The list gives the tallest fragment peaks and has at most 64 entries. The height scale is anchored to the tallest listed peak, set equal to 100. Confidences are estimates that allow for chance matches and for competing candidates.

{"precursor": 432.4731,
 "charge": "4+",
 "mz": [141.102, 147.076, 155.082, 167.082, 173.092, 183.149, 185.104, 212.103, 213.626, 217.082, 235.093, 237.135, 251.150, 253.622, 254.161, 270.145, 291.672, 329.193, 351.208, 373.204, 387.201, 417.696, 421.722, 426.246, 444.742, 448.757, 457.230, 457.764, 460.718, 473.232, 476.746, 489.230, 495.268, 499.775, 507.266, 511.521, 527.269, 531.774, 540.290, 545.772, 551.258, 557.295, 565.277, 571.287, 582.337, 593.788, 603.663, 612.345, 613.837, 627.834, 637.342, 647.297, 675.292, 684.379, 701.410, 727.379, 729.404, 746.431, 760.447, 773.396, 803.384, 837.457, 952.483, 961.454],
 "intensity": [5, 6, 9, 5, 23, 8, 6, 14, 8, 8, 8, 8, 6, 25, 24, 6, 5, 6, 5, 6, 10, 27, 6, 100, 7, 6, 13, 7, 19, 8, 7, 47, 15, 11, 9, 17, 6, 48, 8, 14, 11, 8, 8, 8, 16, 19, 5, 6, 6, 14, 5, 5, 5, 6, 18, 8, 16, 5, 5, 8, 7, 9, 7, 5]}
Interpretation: SSLKGYHM[+15.9949]GLPNPRPG (99%)
Mods: oxidation on M8 | Precursor error: +0.7 ppm | Intensity explained: 34% | Bonds covered: 8 of 15 | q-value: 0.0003 | Species: Mus musculus | Measured neutral mass: 1725.863 Da
Assigned peaks: y4 = 426.246 | b9^2 = 489.230 | y2 = 173.092 | b8^2 = 460.718 | b10^2 = 545.772 | b7^2 = 387.201 | y2-H2O = 155.082 | y4^2 = 213.626 | b7 = 773.396 | y5 = 540.290 | b3-H2O = 270.145 | y3 = 329.193 | a2 = 147.076 | y6 = 637.342

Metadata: These peptides were analyzed without prior protease digestion. Instrument for these spectra: Q Exactive.